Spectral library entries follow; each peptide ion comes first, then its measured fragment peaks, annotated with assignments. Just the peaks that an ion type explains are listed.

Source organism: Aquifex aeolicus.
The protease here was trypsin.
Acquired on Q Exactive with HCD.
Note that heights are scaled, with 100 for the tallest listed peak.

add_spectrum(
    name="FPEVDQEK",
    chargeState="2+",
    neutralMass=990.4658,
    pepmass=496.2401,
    ions={187.108: (3, "internal VD-CO"), 199.108: (11, "internal PE-CO"), 201.124: (4, "internal EV-CO"), 215.102: (2, "internal VD"), 217.133: (14, "a2"), 227.102: (16, "internal PE"), 229.118: (4, "internal EV"), 244.091: (2, "internal DQ"), 245.128: (7, "b2"), 258.144: (4, "y2-H2O"), 276.154: (4, "y2"), 326.171: (4, "internal PEV"), 343.160: (2, "internal VDQ"), 374.172: (5, "b3"), 386.204: (4, "y3-H2O"), 387.187: (6, "y3-NH3"), 404.215: (6, "y3"), 413.701: (7, "y7-H2O++"), 422.706: (100, "y7++"), 441.197: (6, "internal PEVD"), 472.204: (2, "internal EVDQ"), 519.241: (11, "y4"), 569.255: (2, "internal PEVDQ"), 588.267: (2, "b5"), 618.312: (42, "y5"), 698.297: (4, "internal PEVDQE"), 729.339: (7, "y6-H2O"), 747.352: (45, "y6"), 844.403: (30, "y7")}
)
Probability correct: 99%